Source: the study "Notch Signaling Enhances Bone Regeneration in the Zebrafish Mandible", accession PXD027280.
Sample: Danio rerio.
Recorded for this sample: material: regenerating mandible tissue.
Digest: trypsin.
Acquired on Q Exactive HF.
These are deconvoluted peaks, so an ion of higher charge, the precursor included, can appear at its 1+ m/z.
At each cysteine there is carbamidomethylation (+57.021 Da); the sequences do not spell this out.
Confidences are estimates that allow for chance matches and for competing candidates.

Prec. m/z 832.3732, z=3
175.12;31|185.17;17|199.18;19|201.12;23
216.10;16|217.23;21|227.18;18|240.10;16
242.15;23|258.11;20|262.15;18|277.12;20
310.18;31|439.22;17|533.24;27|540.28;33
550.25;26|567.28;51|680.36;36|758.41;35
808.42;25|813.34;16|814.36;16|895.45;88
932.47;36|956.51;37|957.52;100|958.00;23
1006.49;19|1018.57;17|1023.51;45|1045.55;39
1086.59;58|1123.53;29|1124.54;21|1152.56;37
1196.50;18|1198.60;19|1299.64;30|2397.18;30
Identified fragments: y7 (895.45), y4 (567.28), y8 (1023.51), y9 (1152.56), y5 (680.36), y2 (310.18), y10 (1299.64), y4-NH3 (550.25), y6 (808.42), y8-NH3 (1006.49), b13 (1196.50), y3 (439.22), b10-H2O (813.34)
Proposed peptide: AAGGEGSSN[+0.9840]VFSMFEQSQIQEYK (prob. 50%)